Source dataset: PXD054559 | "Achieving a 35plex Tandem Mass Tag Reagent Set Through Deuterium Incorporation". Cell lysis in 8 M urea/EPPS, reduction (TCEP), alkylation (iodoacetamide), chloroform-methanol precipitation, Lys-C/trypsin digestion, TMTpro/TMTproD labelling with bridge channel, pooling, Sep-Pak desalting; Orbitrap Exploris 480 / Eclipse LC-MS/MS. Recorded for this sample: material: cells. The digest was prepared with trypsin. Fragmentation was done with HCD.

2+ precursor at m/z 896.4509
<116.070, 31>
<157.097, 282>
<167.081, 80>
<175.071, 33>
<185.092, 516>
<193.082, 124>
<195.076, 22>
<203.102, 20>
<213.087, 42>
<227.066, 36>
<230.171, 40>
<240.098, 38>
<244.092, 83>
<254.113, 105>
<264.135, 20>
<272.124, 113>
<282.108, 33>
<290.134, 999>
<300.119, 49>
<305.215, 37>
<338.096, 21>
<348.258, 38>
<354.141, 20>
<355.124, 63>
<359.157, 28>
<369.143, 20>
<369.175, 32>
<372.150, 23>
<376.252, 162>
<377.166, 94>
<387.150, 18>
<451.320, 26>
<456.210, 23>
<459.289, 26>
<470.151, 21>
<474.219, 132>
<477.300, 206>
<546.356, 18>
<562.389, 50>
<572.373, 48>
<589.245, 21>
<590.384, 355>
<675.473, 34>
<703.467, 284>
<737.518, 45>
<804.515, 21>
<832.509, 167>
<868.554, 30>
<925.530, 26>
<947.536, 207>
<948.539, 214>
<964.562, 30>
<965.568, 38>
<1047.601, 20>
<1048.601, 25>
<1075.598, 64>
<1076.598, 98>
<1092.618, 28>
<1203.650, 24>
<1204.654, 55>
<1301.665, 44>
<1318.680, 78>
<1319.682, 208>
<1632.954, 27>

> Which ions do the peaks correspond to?
157.10 internal-PS-CO, 167.08 internal-PS-H2O, 175.07 y2-H2O, 185.09 internal-PS, 193.08 y2, 213.09 internal-DP, 244.09 internal-DQ, 272.12 y3-H2O, 282.11 internal-DPS-H2O, 290.13 y3, 300.12 internal-DPS, 305.22 tag ion, 348.26 a1, 359.16 y4-H2O, 369.18 internal-PSPS, 372.15 internal-DQQ, 376.25 b1, 377.17 y4, 456.21 y5-H2O, 459.29 b2-H2O, 474.22 y5, 477.30 b2, 562.39 a3, 572.37 b3-H2O, 589.25 y6, 590.38 b3, 675.47 a4, 703.47 b4, 804.52 a5, 832.51 b5, 947.54 b6, 948.54 b6 iso1, 1047.60 a7, 1048.60 a7 iso1, 1075.60 b7, 1203.65 b8, 1301.67 b9-NH3, 1318.68 b9

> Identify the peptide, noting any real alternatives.
1. [TMTpro]-ATLLEDQQDPSPSS (99%)

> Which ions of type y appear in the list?
y2, y3, y4, y5 and y6.

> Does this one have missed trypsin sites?
Count: 0.